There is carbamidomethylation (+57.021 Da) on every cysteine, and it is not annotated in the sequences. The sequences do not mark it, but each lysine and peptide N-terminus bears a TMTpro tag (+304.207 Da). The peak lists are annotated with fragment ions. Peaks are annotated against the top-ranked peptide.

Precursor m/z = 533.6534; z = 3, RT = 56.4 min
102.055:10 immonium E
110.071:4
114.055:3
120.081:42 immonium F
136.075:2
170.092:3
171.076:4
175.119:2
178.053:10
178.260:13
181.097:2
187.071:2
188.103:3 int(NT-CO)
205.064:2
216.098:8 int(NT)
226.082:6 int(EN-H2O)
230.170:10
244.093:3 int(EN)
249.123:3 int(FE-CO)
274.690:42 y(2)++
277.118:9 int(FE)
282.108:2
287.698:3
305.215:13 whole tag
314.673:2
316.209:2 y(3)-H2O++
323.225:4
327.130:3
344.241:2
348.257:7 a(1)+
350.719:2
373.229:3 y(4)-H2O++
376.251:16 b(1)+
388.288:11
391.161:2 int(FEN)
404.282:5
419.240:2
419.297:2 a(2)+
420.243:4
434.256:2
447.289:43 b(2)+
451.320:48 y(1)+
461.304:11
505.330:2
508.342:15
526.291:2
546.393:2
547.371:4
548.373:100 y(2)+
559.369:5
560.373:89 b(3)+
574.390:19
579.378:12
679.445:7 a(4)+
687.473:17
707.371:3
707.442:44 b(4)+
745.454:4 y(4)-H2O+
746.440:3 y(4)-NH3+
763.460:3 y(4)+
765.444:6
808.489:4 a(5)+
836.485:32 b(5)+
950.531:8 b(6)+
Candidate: AALFENTPK - high
Modified residues: only the fixed ones; Calculated mass: 1597.9325 Da; Mass error: +3.7 ppm; Matched intensity: 74%; Backbone bonds with an ion: 8 of 8; Taxon: Mus musculus; Precursor neutral mass: 1597.938 Da

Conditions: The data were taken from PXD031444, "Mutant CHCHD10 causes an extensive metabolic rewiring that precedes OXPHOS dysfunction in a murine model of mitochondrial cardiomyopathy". Sample origin: Mus musculus. Experimental condition: material: heart. For digestion, trypsin was used. The fragmentation method was HCD, and the measurements were made on Orbitrap Fusion Lumos.